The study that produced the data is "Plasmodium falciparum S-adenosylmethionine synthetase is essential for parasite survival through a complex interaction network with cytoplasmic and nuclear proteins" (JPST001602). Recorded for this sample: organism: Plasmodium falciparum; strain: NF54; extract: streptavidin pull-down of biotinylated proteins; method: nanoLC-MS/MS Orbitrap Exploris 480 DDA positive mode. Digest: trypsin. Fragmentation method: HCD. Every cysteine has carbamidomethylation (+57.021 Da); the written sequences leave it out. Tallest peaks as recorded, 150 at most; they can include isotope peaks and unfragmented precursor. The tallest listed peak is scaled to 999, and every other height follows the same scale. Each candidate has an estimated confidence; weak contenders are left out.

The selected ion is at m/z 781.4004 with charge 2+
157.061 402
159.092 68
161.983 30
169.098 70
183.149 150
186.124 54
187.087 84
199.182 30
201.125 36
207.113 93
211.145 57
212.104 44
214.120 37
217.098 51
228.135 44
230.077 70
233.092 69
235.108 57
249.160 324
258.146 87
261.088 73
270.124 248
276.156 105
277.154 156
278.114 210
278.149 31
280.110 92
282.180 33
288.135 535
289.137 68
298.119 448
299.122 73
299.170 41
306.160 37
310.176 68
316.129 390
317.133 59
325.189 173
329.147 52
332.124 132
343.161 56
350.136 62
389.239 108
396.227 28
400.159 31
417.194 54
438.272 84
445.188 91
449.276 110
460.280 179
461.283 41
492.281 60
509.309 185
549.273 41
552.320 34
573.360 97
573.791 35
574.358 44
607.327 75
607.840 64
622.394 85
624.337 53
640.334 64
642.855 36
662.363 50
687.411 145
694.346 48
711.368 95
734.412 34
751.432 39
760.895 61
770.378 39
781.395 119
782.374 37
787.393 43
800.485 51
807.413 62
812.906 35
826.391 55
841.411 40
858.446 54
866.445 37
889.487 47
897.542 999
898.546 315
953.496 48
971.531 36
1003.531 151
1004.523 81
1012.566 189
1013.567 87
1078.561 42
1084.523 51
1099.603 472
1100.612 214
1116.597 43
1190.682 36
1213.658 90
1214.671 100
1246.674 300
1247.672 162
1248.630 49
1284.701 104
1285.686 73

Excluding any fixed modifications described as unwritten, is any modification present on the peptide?
No modifications to list.

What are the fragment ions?
- 276.156: y2
- 389.239: y3
- 460.280: y4
- 573.360: y5
- 687.411: y6
- 800.485: y7
- 897.542: y8
- 449.276: y8^2
- 1012.566: y9
- 1099.603: y10
- 1246.674: y11
- 316.129: b2
- 258.146: y2-H2O
- 298.119: b2-H2O
- 445.188: b3-H2O
- 1084.523: b9-H2O
- 288.135: a2
- 781.395: prec^2
- 183.149: internal PL-CO
- 207.113: internal FS-CO
- 211.145: internal PL
- 217.098: internal FS-H2O
- 228.135: internal LN
- 235.108: internal FS
- 299.170: internal NLA
- 325.189: internal PLN
- 332.124: internal FSD-H2O
- 350.136: internal FSD
- 438.272: internal PLNL
- 509.309: internal PLNLA
- 622.394: internal PLNLAI
- 159.092: imm. W
- 289.137: a2 13C
- 299.122: b2-H2O 13C
- 317.133: b2 13C
- 461.283: y4 13C
- 574.358: y5 13C
- 898.546: y8 13C
- 1013.567: y9 13C
- 1100.612: y10 13C
- 1247.672: y11 13C

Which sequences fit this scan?
EWFSDPLNLAIEK - almost certain

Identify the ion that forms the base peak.
m/z 897.542 is labelled y8, which refers to the last 8 residues (PLNLAIEK), charge 1+.

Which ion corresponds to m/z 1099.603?
Ion: y10. m/z: 1099.603. Corresponds to the last 10 residues (SDPLNLAIEK), charge 1+.